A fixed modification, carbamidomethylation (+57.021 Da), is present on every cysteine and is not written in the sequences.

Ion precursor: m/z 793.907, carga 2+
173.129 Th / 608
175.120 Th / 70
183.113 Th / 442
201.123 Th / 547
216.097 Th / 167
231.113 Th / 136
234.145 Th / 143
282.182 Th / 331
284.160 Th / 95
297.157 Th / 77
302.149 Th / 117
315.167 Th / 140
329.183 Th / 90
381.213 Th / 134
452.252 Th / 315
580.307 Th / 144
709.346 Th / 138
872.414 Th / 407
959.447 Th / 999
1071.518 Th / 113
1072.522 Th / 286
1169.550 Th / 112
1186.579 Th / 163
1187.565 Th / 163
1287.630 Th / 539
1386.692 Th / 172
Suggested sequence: VTVTNLSYEQAFSK
Certainty: very strong
Mods: none; Share of listed intensity explained: 90%; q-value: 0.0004; Protein: Spondin domain-containing protein (THAPSDRAFT_22220, B8BZ53); Protein positions: 193-206; Neutral mass: 1585.799 Da; Stretches of unproven order: V1-T2, S13-K14
Labelled peaks: 173.129: a2; 183.113: b2-18; 201.123: b2; 216.097: internal TN; 234.145: y2; 282.182: b3-18; 297.157: internal VTN-18; 315.167: internal VTN; 329.183: internal TNL; 381.213: y3; 452.252: y4; 580.307: y5; 709.346: y6; 872.414: y7; 959.447: y8; 1072.522: y9; 1169.550: y10-17; 1186.579: y10; 1287.630: y11; 1386.692: y12

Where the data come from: Recorded for this sample: organism: Thalassiosira pseudonana; strain: CCMP1335; material: whole cells; treatment: cobalt added (no zinc); time: log phase; medium: EDTA-buffered trace metal seawater medium. Proteolytic enzyme: trypsin. Tandem mass spectra were obtained on Q Exactive.